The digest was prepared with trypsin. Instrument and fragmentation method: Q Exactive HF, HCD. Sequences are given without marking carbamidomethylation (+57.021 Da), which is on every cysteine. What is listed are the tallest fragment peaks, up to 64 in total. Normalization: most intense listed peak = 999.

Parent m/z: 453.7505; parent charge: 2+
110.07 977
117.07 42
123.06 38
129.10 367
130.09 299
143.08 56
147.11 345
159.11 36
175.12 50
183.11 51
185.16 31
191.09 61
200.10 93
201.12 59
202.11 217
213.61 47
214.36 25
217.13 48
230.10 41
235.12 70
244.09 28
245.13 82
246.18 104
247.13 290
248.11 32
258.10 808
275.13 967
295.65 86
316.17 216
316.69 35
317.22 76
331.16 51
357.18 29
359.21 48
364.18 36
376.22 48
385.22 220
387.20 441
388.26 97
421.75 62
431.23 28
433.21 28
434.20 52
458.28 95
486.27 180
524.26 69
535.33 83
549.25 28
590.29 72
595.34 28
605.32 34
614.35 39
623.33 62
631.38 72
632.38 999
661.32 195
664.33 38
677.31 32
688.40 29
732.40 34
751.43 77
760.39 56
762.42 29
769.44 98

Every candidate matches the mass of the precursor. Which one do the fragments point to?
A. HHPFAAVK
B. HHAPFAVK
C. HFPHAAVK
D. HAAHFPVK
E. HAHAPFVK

Choice A (HHPFAAVK).

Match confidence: 0.99
Labelled peaks: y1+ at 147.11; y2+ at 246.18; y3+ at 317.22; y4+ at 388.26; y5+ at 535.33; y6+ at 632.38; y6++ at 316.69; y7+ at 769.44; y7++ at 385.22; b2+ at 275.13; b5+ at 590.29; b5++ at 295.65; b6+ at 661.32; b6++ at 331.16; b7+ at 760.39; y1-H2O+ at 129.10; y1-NH3+ at 130.09; a2+ at 247.13; a7+ at 732.40; int(AA) at 143.08; int(PF-CO) at 217.13; int(HP) at 235.12; int(PF) at 245.13; int(PFA) at 316.17; int(PFAA) at 387.20; int(PFAAV) at 486.27; immonium H at 110.07